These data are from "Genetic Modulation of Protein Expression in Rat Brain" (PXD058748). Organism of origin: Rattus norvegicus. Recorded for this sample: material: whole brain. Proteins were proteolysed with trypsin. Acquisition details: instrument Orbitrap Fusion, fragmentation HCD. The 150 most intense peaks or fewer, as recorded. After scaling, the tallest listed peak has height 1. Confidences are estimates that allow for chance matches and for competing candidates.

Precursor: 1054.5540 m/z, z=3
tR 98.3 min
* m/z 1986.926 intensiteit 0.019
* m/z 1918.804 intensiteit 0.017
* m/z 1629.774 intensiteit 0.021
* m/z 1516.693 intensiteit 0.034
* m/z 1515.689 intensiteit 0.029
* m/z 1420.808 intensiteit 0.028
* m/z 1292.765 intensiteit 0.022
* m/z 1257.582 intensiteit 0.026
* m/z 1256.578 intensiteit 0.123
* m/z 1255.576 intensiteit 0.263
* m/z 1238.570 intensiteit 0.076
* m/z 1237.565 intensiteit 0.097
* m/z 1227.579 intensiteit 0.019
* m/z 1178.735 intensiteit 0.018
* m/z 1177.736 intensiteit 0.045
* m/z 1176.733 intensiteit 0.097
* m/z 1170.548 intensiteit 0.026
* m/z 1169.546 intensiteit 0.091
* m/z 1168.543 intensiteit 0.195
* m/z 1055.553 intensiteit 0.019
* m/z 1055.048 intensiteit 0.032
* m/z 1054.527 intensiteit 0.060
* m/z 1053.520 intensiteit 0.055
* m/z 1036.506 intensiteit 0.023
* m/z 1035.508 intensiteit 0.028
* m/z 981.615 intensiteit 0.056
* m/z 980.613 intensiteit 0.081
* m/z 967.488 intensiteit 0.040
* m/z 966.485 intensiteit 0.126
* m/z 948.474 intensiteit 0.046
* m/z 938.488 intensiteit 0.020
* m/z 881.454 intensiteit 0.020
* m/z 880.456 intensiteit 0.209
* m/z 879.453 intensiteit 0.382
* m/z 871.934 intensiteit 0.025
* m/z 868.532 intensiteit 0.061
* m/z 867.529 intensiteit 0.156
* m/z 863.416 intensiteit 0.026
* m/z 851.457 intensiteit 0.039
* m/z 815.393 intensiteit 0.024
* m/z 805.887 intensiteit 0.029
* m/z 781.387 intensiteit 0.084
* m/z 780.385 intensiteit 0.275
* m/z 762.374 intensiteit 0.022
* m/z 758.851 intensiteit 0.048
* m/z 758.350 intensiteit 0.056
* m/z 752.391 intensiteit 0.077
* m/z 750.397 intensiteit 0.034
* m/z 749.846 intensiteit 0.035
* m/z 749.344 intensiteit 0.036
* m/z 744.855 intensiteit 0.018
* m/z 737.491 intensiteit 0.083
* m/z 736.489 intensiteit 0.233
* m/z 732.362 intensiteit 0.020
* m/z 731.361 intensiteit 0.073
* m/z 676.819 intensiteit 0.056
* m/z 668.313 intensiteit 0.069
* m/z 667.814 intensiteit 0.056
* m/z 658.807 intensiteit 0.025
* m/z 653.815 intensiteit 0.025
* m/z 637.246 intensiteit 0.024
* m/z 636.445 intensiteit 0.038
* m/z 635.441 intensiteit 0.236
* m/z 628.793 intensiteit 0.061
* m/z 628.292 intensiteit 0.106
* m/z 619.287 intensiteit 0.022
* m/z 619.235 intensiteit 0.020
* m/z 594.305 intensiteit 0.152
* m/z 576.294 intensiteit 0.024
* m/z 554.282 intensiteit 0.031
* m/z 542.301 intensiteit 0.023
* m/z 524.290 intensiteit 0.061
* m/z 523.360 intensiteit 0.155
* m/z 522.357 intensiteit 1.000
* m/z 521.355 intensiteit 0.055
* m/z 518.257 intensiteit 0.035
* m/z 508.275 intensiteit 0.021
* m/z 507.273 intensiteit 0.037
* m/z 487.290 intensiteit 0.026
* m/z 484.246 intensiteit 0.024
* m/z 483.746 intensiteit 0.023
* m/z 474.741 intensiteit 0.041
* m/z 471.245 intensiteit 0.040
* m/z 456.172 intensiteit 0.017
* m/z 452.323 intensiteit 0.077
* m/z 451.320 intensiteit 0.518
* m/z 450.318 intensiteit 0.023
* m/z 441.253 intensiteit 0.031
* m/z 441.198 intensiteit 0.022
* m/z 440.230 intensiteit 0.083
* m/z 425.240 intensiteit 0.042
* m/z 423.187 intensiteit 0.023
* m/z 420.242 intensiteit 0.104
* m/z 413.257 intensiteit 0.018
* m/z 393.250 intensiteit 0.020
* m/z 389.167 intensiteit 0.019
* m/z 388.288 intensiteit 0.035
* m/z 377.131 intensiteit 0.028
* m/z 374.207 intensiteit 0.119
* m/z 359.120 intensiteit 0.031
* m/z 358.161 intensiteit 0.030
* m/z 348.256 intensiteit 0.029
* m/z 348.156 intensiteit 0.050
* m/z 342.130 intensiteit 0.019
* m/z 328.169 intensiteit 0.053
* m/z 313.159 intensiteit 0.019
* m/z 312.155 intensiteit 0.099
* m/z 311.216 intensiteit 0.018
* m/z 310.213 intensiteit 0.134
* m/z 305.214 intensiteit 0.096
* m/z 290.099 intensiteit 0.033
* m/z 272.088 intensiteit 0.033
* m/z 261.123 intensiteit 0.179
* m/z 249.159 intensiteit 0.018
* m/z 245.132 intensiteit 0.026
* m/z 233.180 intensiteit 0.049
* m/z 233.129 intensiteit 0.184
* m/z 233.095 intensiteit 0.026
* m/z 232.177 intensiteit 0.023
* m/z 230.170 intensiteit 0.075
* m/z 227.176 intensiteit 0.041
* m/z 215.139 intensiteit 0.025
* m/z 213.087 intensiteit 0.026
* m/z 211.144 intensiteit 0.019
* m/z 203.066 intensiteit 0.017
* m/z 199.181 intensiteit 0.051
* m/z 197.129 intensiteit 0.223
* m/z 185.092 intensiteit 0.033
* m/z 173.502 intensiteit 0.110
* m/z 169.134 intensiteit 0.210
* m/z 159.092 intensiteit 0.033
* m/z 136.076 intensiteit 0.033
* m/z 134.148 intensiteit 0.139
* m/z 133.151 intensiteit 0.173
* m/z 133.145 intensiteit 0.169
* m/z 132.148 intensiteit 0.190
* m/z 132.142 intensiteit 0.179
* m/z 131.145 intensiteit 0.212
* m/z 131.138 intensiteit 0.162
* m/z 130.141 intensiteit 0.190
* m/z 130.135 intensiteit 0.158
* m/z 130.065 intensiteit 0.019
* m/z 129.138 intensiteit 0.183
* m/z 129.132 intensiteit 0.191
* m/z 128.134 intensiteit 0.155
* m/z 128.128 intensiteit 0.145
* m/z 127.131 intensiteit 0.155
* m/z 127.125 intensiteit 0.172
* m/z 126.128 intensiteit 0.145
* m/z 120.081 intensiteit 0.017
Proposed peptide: [TMTpro]-DSSWVSSDSPYLLEDPVLMTIAK[TMTpro] (prob. 99%)
Mass error: -3.1 ppm
Fragment annotation:
| m/z | ion |
|---|---|
| 451.32 | y1+ |
| 522.36 | y2+ |
| 635.44 | y3+ |
| 736.49 | y4+ |
| 867.53 | y5+ |
| 980.61 | y6+ |
| 1176.73 | y8+ |
| 1420.81 | y10+ |
| 420.24 | b1+ |
| 507.27 | b2+ |
| 594.31 | b3+ |
| 780.39 | b4+ |
| 879.45 | b5+ |
| 966.49 | b6+ |
| 1168.54 | b8+ |
| 1255.58 | b9+ |
| 1515.69 | b11+ |
| 576.29 | b3-H2O+ |
| 762.37 | b4-H2O+ |
| 948.47 | b6-H2O+ |
| 1035.51 | b7-H2O+ |
| 1237.57 | b9-H2O+ |
| 752.39 | a4+ |
| 851.46 | a5+ |
| 938.49 | a6+ |
| 1227.58 | a9+ |
| 169.13 | internal PV-CO |
| 185.09 | internal SP |
| 197.13 | internal PV |
| 199.18 | internal LL-CO |
| 203.07 | internal SD |
| 213.09 | internal DP |
| 215.14 | internal TI |
| 227.18 | internal LL |
| 233.10 | internal MT |
| 233.13 | internal PY-CO |
| 245.13 | internal LM |
| 261.12 | internal PY |
| 272.09 | internal SSD-H2O |
| 290.10 | internal SSD |
| 310.21 | internal PVL |
| 312.16 | internal DPV |
| 342.13 | internal EDP |
| 348.16 | internal SPY |
| 358.16 | internal LED |
| 374.21 | internal PYL |
| 377.13 | internal SSDS |
| 389.17 | internal VSSD |
| 425.24 | internal DPVL |
| 441.20 | internal EDPV |
| 441.25 | internal PVLM |
| 471.25 | internal LLED |
| 487.29 | internal PYLL |
| 542.30 | internal PVLMT |
| 731.36 | internal PYLLED |
| 136.08 | Y immonium |
| 159.09 | W immonium |
| 305.21 | whole tag |
| 126.13 | reporter |
| 127.13 | reporter |
| 127.13 | reporter |
| 128.13 | reporter |
| 128.13 | reporter |
| 129.13 | reporter |
| 129.14 | reporter |
| 130.14 | reporter |
| 130.14 | reporter |
| 131.14 | reporter |
| 131.15 | reporter |
| 132.14 | reporter |
| 132.15 | reporter |
| 133.15 | reporter |
| 133.15 | reporter |
| 134.15 | reporter |
| 311.22 | internal PVL isotope |
| 313.16 | internal DPV isotope |
| 452.32 | y1+ isotope |
| 508.28 | b2+ isotope |
| 523.36 | y2+ isotope |
| 636.45 | y3+ isotope |
| 732.36 | internal PYLLED isotope |
| 737.49 | y4+ isotope |
| 781.39 | b4+ isotope |
| 868.53 | y5+ isotope |
| 880.46 | b5+ isotope |
| 881.45 | b5+ 2nd isotope |
| 967.49 | b6+ isotope |
| 981.62 | y6+ isotope |
| 1036.51 | b7-H2O+ isotope |
| 1169.55 | b8+ isotope |
| 1170.55 | b8+ 2nd isotope |
| 1177.74 | y8+ isotope |
| 1178.74 | y8+ 2nd isotope |
| 1238.57 | b9-H2O+ isotope |
| 1256.58 | b9+ isotope |
| 1257.58 | b9+ 2nd isotope |
| 1516.69 | b11+ isotope |